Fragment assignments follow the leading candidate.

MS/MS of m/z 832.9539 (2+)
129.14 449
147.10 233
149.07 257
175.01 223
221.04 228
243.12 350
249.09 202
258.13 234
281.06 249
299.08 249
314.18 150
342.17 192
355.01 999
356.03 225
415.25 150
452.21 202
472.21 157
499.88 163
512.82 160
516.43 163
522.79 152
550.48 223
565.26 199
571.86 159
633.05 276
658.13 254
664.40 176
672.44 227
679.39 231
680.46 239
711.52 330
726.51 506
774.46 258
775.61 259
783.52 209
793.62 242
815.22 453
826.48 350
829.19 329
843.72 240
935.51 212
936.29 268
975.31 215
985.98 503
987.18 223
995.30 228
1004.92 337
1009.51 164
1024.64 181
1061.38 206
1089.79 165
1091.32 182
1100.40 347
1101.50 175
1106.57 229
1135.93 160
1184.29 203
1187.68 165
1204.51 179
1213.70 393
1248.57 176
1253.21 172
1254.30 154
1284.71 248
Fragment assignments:
ion	m/z
y1	175.01
y6	672.44
y10	1100.40
y11	1213.70
y12	1284.71
y13++	711.52
b4	452.21
b5	565.26
b7	793.62
b12	1248.57
y14++ or b7-H2O	775.61
y10 isotope	1101.50
Candidate sequences:
1. DKHALLDVTPSAIER, 99%
PTMs: none
Intensity explained: 19%
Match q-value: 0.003
Protein: Tight junction protein ZO-3 (Tjp3, Q9QXY1)
Protein positions: 664-678
Organism: Mus musculus
Observed mass: 1663.893 Da
Order not shown by the fragments: D1-K2, L6-D7, V8-T9, P10-A12, I13-E14

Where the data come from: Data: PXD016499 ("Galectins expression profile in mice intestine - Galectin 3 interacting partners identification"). The sample is from Mus musculus. Recorded for this sample: strain: C57BL/6; material: jejunum enterocytes. Proteolysis was carried out with trypsin. Fragmentation was done with HCD. Fragments were measured at unit resolution, so match them within 0.5 m/z.